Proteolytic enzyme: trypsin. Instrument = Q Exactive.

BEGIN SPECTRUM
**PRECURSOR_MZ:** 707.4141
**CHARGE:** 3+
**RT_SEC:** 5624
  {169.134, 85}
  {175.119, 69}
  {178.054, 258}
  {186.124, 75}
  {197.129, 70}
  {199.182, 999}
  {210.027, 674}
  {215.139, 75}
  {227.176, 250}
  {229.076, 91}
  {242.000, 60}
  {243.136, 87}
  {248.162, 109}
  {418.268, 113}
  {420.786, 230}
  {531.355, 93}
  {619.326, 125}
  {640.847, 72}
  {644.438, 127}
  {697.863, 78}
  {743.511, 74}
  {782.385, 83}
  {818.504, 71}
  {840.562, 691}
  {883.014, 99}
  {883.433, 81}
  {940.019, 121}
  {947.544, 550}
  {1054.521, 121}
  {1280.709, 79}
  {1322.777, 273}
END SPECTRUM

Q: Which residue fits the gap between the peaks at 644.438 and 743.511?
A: That is a gap of 99.073, so it matches valine (V) (residue mass 99.068).

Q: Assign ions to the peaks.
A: y2+ +TK at 248.16; y4+ +GI at 418.27; y5+ +L at 531.36; y6+ +L at 644.44; y7+ +V at 743.51; y8+ +P at 840.56; y8++ at 420.79; y13+ at 1322.78; y16++ +GKK at 818.50; y17++ +E at 883.01; y18++ +E at 947.54; b2+ +LI at 227.18; b12+ at 1280.71; b12++ at 640.85; a2+ at 199.18; PV-CO internal at 169.13; GK internal at 186.12; PV internal at 197.13; IT internal at 215.14; IE internal at 243.14

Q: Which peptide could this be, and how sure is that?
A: LIEEGKKPAEGQPVLLGITK
Estimated probability: 0.99

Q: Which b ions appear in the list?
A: b2 and b12.

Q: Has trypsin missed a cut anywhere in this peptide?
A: The peptide has 1, after K6.

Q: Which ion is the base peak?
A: You are looking at a2+ at m/z 199.182, which corresponds to the first 2 residues (LI), charge 1+, minus CO.

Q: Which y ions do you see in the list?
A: y2, y4, y5, y6, y7, y8, y13, y16, y17 and y18.